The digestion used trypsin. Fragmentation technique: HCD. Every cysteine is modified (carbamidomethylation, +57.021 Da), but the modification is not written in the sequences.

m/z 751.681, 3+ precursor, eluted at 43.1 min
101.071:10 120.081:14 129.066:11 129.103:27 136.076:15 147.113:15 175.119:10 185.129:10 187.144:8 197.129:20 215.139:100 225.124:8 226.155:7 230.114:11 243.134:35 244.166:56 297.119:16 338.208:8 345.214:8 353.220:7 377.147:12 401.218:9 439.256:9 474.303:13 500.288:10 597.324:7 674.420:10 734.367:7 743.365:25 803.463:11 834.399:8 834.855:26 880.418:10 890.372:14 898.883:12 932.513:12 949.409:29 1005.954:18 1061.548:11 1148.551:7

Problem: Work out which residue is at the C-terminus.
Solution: K, lysine.

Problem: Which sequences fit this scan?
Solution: EILTQCCAEADKESCLTPK (prob. 0.99)

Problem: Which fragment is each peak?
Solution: 215.139 (a2+), 244.166 (y2+), 243.134 (b2+), 949.409 (y16++), 129.103 (y1-H2O+), 834.855 (y14++), 1005.954 (y17++), 147.113 (y1+), 890.372 (y15-NH3++), 898.883 (y15++), 230.114 (TQ internal), 101.071 (imm Q), 439.256 (b4-H2O+), 338.208 (b3-H2O+), 345.214 (y3+), 225.124 (b2-H2O+), 834.399 (y7+), 226.155 (y2-H2O+), 1148.551 (y10+)

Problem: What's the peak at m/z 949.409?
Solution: The peak at m/z 949.409 is the ion y16++, which here means the last 16 residues (TQCCAEADKESCLTPK), charge 2+.

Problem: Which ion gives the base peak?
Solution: Assignment for m/z 215.139: a2+, i.e. the first 2 residues (EI), charge 1+, minus CO.